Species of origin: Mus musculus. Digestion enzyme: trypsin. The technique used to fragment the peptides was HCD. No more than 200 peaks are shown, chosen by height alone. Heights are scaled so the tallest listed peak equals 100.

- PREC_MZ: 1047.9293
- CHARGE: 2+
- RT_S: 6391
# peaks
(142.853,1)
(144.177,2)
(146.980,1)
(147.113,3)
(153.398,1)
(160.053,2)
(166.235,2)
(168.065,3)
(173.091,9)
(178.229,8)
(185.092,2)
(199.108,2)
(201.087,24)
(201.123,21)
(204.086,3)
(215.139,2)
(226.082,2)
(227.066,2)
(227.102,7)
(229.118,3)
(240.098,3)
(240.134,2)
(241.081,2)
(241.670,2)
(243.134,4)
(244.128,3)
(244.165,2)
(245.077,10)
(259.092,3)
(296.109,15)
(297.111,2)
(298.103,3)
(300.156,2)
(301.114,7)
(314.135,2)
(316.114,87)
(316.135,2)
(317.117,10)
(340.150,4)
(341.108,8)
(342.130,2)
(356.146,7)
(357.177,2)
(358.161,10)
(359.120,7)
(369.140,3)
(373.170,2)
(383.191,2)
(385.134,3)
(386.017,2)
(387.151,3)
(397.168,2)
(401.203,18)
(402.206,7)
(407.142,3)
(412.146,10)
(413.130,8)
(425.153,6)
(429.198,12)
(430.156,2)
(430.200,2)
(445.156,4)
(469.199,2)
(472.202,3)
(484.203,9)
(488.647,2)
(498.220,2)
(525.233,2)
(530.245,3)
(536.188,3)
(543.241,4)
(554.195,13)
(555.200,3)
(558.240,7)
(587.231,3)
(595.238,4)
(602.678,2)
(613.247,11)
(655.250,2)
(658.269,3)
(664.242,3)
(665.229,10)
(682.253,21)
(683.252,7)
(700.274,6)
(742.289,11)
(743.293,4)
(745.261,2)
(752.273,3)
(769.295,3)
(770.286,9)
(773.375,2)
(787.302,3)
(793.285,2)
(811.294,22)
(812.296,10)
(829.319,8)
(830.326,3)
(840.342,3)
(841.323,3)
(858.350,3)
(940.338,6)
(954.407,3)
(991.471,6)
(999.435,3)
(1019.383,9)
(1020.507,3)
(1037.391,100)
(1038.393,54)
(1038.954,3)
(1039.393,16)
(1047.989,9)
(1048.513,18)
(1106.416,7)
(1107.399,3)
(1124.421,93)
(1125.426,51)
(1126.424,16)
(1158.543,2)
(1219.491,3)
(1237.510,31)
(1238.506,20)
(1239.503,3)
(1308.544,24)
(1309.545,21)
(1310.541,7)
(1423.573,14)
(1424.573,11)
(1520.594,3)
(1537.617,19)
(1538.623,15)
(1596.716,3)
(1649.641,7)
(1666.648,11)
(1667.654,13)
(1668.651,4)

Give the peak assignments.
147.113: y1+
296.109: y2+
425.153: y3+
554.195: y4+
682.253: y5+
811.294: y6+
940.338: y7+
1037.391: y8+
1124.421: y9+
1237.510: y10+
1308.544: y11+
1423.573: y12+
1537.617: y13+
1666.648: y14+
201.087: b2+
316.114: b3+
429.198: b4+
558.240: b5+
858.350: b8+
407.142: y3-H2O+
536.188: y4-H2O+
664.242: y5-H2O+
665.229: y5-NH3+
793.285: y6-H2O+
1019.383: y8-H2O+
1106.416: y9-H2O+
1107.399: y9-NH3+
1219.491: y10-H2O+
1520.594: y13-NH3+
1649.641: y14-NH3+
298.103: b3-H2O+
655.250: b6-NH3+
769.295: b7-H2O+
770.286: b7-NH3+
840.342: b8-H2O+
841.323: b8-NH3+
954.407: b9-NH3+
173.091: a2+
401.203: a4+
530.245: a5+
185.092: int SP
199.108: int PE-CO
201.123: int LS
215.139: int IE-CO
227.066: int ED-H2O
227.102: int PE
229.118: int DI
241.081: int EE-H2O
243.134: int IE
245.077: int ED
259.092: int EE
300.156: int DAL
301.114: int NDA
314.135: int SPE
340.150: int EDI-H2O
341.108: int END-H2O
356.146: int PEE
357.177: int IEN
358.161: int EDI
359.120: int END
369.140: int EEQ-H2O
387.151: int EEQ
430.156: int ENDA
472.202: int DIEN
484.203: int PEEQ
613.247: int PEEQE
742.289: int PEEQEE
297.111: y2+ M+1
317.117: b3+ M+1
402.206: a4+ M+1
430.200: b4+ M+1
555.200: y4+ M+1
683.252: y5+ M+1
743.293: int PEEQEE M+1
812.296: y6+ M+1
1038.393: y8+ M+1
1039.393: y8+ M+2
1125.426: y9+ M+1
1126.424: y9+ M+2
1238.506: y10+ M+1
1239.503: y10+ M+2
1309.545: y11+ M+1
1310.541: y11+ M+2
1424.573: y12+ M+1
1538.623: y13+ M+1
1667.654: y14+ M+1
1668.651: y14+ M+2

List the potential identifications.
AEDIENDALSPEEQEEC[Methylthio]K (0.99)

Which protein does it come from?
E3 SUMO-protein ligase RanBP2 (Ranbp2, Q9ERU9), residues 691 to 708.